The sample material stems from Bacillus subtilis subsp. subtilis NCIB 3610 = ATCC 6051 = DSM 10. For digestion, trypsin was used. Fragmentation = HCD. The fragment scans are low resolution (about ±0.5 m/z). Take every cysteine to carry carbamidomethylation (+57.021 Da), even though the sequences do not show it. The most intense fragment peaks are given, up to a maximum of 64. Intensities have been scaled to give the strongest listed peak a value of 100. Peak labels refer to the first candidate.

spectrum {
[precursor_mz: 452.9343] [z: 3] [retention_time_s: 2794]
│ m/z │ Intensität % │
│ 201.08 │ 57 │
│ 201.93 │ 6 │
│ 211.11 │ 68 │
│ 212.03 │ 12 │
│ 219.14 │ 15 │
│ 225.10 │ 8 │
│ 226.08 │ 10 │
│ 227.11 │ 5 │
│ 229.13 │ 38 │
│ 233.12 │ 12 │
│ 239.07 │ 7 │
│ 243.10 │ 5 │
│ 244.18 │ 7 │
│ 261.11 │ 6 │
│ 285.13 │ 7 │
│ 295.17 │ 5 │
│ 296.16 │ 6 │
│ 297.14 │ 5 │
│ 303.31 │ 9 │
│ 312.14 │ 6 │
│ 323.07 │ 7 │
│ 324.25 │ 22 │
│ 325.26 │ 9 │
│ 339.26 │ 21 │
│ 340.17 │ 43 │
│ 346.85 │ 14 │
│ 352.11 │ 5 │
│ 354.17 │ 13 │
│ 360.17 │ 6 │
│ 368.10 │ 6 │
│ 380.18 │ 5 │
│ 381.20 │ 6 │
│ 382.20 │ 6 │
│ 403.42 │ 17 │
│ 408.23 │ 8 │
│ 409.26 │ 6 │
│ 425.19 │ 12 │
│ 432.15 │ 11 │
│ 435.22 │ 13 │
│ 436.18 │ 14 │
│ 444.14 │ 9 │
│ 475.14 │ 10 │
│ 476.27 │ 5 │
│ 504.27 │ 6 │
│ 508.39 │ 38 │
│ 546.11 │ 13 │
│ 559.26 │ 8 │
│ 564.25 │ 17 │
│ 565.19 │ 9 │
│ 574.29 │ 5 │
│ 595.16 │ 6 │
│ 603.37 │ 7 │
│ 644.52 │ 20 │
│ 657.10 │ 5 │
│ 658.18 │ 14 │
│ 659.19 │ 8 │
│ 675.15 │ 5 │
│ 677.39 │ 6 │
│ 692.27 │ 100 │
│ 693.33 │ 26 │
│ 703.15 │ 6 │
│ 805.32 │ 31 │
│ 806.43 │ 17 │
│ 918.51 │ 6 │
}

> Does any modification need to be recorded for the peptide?
Negative.

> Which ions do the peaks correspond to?
m/z 303.31: y2 +RK
m/z 432.15: y3 +E
m/z 595.16: y4 +Y
m/z 692.27: y5 +P
m/z 346.85: y5^2
m/z 805.32: y6 +I
m/z 403.42: y6^2
m/z 918.51: y7 +I
m/z 508.39: y8^2 +P
m/z 339.26: y8^3
m/z 229.13: b2 +DL
m/z 285.13: y2-H2O
m/z 211.11: b2-H2O
m/z 201.08: a2
m/z 324.25: b6-H2O^2 or b3-H2O
m/z 693.33: y5+i
m/z 806.43: y6+i

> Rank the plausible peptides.
DLIPIIPYERK (prob. 99%)

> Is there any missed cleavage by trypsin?
Uncut after R10; total 1.